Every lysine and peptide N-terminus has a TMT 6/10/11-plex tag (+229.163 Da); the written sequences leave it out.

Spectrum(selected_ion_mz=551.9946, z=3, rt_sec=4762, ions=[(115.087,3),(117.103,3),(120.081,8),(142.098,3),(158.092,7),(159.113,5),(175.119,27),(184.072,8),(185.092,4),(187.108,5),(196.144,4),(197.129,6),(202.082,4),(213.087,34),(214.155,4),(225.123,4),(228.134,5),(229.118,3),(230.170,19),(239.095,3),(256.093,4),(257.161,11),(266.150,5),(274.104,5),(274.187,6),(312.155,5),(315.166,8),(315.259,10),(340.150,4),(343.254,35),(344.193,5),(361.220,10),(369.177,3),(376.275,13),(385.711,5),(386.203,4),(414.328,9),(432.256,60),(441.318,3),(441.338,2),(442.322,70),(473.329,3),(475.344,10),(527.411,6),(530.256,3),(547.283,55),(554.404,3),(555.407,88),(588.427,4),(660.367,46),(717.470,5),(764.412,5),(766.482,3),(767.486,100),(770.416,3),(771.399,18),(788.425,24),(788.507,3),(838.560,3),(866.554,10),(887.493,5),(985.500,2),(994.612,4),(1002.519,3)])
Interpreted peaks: y1-NH3 158.092; int. SV-CO 159.113; y1 175.119; int. PD-CO 185.092; int. SV 187.108; int. PD 213.087; int. VQ 228.134; int. LD 229.118; cleaved tag 230.170; int. DAS-H2O 256.093; y2-NH3 257.161; int. DAS 274.104; y2 274.187; int. PDV 312.155; a1 315.259; b1 343.254; y3-NH3 344.193; y3 361.220; y7-H2O^2 385.711; y7-NH3^2 386.203; a2 414.328; y4 432.256; b2 442.322; a3 527.411; y5-NH3 530.256; y5 547.283; b3 555.407; y6 660.367; b5 767.486; y7-H2O 770.416; y7-NH3 771.399; y7 788.425; a6 838.560; b6 866.554; y8 887.493; y9-NH3 985.500; b7 994.612; y9 1002.519
Proposed sequence: LVLPDVQLDASVR (near certain, 99%)
Mods: only the fixed ones | Calculated monoisotopic mass: 1652.9664 Da | Precursor mass error: -2.7 ppm | Cleavages seen: 12 of 12 | Protein's organism: Equus caballus | Residues the ladder does not order: none

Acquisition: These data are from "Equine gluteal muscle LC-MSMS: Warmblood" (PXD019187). Taxon: Equus caballus. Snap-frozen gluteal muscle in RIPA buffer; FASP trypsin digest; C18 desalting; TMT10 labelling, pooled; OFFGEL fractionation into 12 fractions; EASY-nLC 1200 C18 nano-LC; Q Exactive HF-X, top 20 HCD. Sample conditions: strain: Warmblood; material: gluteus medius muscle; mixed groups: myofibrillar myopathy and control horses in one TMT10 set; extract: RIPA buffer protein extract, tryptic peptides. Digestion: trypsin.